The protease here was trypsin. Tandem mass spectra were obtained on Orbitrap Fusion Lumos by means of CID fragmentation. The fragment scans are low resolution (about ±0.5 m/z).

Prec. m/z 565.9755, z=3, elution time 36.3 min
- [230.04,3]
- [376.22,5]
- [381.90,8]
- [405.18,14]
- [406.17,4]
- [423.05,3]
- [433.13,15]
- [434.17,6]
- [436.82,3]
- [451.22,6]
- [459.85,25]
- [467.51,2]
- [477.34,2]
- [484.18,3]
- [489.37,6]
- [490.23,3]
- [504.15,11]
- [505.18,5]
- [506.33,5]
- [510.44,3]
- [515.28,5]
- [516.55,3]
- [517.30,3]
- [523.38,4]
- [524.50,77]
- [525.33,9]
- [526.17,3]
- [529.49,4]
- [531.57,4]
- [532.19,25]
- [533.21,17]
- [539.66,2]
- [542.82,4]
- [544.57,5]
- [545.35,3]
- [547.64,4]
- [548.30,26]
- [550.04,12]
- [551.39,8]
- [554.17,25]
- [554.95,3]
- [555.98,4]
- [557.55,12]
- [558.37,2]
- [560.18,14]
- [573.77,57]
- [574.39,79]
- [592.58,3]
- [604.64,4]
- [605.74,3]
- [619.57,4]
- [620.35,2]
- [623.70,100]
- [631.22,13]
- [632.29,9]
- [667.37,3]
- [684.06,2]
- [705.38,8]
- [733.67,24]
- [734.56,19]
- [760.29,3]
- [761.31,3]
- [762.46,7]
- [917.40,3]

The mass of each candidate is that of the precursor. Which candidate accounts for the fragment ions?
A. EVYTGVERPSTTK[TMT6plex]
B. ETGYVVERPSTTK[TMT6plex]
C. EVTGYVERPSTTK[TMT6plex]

Candidate B. Series b and y, matched ions: 12 for A, 15 for B and 13 for C.

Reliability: secure, 99%
What each peak is: y1 at 376.22, y2 at 477.34, y5 at 762.46, y5^2 at 381.90, y6^2 at 459.85, y7^2 at 524.50, y8^2 at 573.77, y9^2 at 623.70, y11^2 at 733.67, b4 at 451.22, b4-H2O at 433.13, b5-H2O at 532.19, b6-H2O at 631.22, b4-H2O iso1 at 434.17